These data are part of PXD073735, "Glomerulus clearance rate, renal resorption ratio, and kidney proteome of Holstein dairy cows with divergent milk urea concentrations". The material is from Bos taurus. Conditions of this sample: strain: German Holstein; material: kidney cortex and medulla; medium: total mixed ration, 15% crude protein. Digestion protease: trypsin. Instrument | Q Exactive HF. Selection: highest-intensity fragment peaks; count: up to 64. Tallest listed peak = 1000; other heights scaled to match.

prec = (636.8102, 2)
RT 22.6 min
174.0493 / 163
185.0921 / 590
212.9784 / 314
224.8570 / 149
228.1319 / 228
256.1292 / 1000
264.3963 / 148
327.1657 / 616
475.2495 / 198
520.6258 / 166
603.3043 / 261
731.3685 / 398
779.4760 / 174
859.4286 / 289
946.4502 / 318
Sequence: (ac)-AAAASGAGAGAAQEK
Probability correct: 99%
PTMs: acetylation on the N-terminus; Elemental formula: C51H85N17O21; Intensity explained: 78%; Backbone bonds with an ion: 7 of 14; Precursor neutral mass: 1271.606 Da; Order not fixed by the main ion series: A1-A2, G6-A7, G8-A9, G10-A11, A12-K15
Identified fragments:
b2 185.0921
a3 228.1319
b3 256.1292
b4 327.1657
y4 475.2495
y6 603.3043
y8 731.3685
y10 859.4286
y11 946.4502